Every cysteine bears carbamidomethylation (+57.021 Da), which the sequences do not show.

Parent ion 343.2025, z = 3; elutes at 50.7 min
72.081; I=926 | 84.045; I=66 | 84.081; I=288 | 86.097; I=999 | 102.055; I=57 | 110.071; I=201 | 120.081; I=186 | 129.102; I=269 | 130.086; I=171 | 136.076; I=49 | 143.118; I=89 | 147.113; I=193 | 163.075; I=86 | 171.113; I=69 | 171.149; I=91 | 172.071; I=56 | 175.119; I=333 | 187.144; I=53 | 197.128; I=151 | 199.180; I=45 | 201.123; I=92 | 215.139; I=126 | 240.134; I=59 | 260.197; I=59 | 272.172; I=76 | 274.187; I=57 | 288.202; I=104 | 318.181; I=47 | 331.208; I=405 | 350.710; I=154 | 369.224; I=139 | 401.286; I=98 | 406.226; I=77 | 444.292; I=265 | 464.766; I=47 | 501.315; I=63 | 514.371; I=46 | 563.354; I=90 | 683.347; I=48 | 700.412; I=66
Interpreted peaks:
147.113 y1
197.128 y3^2
563.354 y5
700.412 y6
350.710 y6^2
464.766 y8^2
318.181 b6^2
129.102 y1-18
130.086 y1-17
406.226 y7-18^2
171.149 a2
143.118 int GL-28
171.113 int GL
72.081 immonium V
84.045 immonium E-18
84.081 immonium K-17
86.097 immonium L/I
102.055 immonium E
110.071 immonium H
120.081 immonium F
Assignment: VVEHGLFVK, very strong
Monoisotopic mass: 1026.5862 Da | Precursor mass error: -0.5 ppm | Share of listed intensity explained: 65% | Bonds covered: 5 of 8 | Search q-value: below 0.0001 | Protein: Ubiquitin carboxyl-terminal hydrolase 4 (Usp4, P35123) | Precursor neutral mass: 1026.586 Da

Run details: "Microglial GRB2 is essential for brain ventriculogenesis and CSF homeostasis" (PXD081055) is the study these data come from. The sample was taken from Mus musculus. The sample: material: whole brain; genotype: wild type (Grb2 fl/fl control). The protein sample was treated with trypsin for digestion. Instrument and fragmentation method: Q Exactive Plus, HCD.